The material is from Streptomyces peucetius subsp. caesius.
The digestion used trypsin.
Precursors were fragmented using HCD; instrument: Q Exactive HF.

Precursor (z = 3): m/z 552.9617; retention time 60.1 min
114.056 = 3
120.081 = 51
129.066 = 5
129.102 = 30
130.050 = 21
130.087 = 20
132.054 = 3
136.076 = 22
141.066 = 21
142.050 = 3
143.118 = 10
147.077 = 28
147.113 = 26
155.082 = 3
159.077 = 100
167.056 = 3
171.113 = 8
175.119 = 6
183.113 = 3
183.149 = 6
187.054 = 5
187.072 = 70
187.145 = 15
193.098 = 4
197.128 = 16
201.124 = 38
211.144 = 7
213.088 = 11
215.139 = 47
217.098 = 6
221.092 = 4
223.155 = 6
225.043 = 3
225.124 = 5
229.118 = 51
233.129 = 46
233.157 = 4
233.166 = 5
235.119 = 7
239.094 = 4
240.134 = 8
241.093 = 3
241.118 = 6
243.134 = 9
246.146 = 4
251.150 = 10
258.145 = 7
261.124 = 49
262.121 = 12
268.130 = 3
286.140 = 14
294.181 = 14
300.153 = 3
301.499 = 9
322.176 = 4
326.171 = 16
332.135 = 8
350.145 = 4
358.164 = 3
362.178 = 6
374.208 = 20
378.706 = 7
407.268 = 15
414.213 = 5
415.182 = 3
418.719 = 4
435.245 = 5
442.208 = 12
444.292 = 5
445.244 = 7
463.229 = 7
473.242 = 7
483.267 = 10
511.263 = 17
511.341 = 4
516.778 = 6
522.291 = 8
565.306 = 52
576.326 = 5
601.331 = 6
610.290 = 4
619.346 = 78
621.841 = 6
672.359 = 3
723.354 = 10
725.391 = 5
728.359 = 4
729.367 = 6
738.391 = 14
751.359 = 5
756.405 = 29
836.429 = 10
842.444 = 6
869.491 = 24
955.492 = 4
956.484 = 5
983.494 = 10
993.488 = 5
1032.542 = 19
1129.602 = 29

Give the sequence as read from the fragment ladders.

Precursor m/z 552.9617 at 3+ works out to 1655.863 Da neutral mass.

Starting from water plus a proton (19.018), the y series reads from the C-terminus:
y1 147.113: +128.095 = K
y2 294.181: +147.068 = F
y3 407.268: +113.087 = L/I
y4 522.291: +115.023 = D
y5 619.346: +97.055 = P
y6 756.405: +137.059 = H
y7 869.491: +113.086 = L/I
y8 1032.542: +163.051 = Y
y9 1129.602: +97.060 = P
From the last y ion up to MH+: 527.27 = a gap that this step does not resolve

b series, reading in from the N-terminus, initial value a proton (1.007):
b 187.072: +186.065 = possibly W, or A + D, or E + G (order not shown)
b 286.140: +99.068 = V
b 415.182: +129.042 = E

Across the two ladders, b 415.182 to the complement of y 1129.602: 113.09 = L/I

Reading, N- to C-terminus: (186.065 Da)VELPYLHPDLFK (unresolved stretches are given as masses). L = Leu or Ile.

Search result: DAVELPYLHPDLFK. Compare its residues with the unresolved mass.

DA weighs 186.064, for the gap of 186.065.
Total: 1655.856 Da calculated, 1655.863 Da from the precursor.

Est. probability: 99%
Peak identities: Imm-F 120.08, y1-H2O 129.10, y1-NH3 130.09, Imm-Y 136.08, internal AV-CO 143.12, y1 147.11, a2 159.08, internal AV 171.11, internal LP-CO 183.15, b2 187.07, internal VE-CO 201.12, internal LP 211.14, internal PD 213.09, internal EL-CO 215.14, internal LH-CO 223.16, internal EL-H2O 225.12, internal VE 229.12, internal PY-CO 233.13, internal HP 235.12, internal EL 243.13, internal LH 251.15, a3 258.15, internal PY 261.12, b3-H2O 268.13, b3 286.14, y2 294.18, internal AVE 300.15, internal PDL 326.17, internal HPD 350.15, internal LPY 374.21, y6²⁺ 378.71, y3 407.27, internal YLH 414.21, b4 415.18, y7²⁺ 435.25, internal LHPD 463.23, internal PDLF 473.24, internal PYLH 511.26, y8²⁺ 516.78, y4 522.29, y9²⁺ 565.31, y5-H2O 601.33, y5 619.35, y10²⁺ 621.84, y6-H2O 738.39, y6 756.41, y7 869.49, y8 1032.54, y9 1129.60